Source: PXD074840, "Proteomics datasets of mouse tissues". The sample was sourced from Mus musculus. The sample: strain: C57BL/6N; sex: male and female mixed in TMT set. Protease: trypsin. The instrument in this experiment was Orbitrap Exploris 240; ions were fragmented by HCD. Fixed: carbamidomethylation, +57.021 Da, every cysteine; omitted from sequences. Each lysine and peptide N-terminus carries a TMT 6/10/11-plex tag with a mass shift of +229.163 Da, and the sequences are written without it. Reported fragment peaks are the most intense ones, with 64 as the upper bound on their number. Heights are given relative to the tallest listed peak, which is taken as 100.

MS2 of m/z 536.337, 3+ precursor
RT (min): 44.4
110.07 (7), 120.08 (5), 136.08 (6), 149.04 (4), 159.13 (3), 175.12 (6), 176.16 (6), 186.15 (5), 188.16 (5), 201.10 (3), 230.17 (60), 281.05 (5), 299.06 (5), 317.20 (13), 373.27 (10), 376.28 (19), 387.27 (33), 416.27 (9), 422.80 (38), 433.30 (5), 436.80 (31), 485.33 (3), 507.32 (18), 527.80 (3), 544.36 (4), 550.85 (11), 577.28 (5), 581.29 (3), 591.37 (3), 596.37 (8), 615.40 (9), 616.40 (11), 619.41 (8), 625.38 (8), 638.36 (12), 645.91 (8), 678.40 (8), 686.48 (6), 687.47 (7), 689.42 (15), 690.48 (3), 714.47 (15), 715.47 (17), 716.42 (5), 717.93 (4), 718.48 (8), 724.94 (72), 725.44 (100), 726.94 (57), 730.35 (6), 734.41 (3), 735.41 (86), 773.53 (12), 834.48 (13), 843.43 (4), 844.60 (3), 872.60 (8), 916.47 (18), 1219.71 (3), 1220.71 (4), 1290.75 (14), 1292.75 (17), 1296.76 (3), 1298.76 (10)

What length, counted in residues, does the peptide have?
The peptide is 8 residues long.

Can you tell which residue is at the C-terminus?
K = lysine.

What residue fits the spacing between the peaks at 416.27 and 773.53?
It works out to 357.26, which fits lysine (K) with a TMT 6/10/11-plex tag (residue mass 357.26).

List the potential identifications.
{"SVKVPMMK": "99%"}

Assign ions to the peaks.
376.28 y1
507.32 y2
638.36 y3
735.41 y4
834.48 y5
596.37 y6²⁺
645.91 y7²⁺
317.20 b1
416.27 b2
773.53 b3
387.27 b3²⁺
872.60 b4
436.80 b4²⁺
485.33 b5²⁺
550.85 b6²⁺
844.60 a4
230.17 whole tag

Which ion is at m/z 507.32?
m/z: 507.32 | Ion: y2 | Description: the last 2 residues (MK), charge 1+